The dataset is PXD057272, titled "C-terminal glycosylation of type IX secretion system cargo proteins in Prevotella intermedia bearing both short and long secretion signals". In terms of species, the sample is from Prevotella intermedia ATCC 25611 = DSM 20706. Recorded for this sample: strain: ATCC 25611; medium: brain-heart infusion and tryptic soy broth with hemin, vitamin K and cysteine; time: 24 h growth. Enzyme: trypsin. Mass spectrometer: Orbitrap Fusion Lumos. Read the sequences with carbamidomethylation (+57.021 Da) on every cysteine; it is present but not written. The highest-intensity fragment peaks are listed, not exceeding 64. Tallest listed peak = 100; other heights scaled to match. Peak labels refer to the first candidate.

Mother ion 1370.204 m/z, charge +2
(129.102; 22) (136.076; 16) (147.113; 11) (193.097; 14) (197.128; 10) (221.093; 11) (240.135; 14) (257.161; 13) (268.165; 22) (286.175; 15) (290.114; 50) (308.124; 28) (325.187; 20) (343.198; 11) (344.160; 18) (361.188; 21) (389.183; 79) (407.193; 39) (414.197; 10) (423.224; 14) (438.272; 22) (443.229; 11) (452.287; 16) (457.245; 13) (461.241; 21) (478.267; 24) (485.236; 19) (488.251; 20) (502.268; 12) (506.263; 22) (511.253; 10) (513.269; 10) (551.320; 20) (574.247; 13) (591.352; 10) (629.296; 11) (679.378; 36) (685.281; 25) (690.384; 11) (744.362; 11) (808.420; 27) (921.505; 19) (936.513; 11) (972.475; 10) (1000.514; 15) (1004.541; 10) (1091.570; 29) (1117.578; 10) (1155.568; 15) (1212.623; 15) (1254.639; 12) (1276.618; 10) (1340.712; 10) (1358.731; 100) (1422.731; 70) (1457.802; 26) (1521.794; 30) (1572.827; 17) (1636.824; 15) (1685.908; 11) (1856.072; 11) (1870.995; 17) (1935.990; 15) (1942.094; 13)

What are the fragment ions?
147.113 = y1 +K, 423.224 = y3 +FE, 551.320 = y4 +K, 679.378 = y5 +Q, 808.420 = y6 +E, 921.505 = y7 +L, 1155.568 = y9 +SM[Oxidation], 1254.639 = y10 +V, 1422.731 = y12 +PA, 1521.794 = y13 +V, 1636.824 = y14 +D, 1117.578 = y20++, 221.093 = b2 +GY, 308.124 = b3 +S, 407.193 = b4 +V, 506.263 = b5 +V, 690.384 = b7 +LA, 129.102 = y1-H2O, 1004.541 = y8-CH4SO, 1091.570 = y9-CH4SO, 1358.731 = y12-CH4SO, 1457.802 = y13-CH4SO, 1572.827 = y14-CH4SO, 1685.908 = y15-CH4SO, 1870.995 = y17-CH4SO, 290.114 = b3-H2O, 389.183 = b4-H2O, 488.251 = b5-H2O, 972.475 = b10-H2O, 193.097 = a2, 478.267 = a5, 197.128 = int VP, 257.161 = int QK, 268.165 = int VPA, 286.175 = int SVV, 414.197 = int DGQL, 136.076 = immonium Y

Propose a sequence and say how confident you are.
GYSVVLADGQLDVPAVSM[Oxidation]LEQKFEK [secure, 99%]

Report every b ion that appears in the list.
b2, b3, b4, b5 and b7.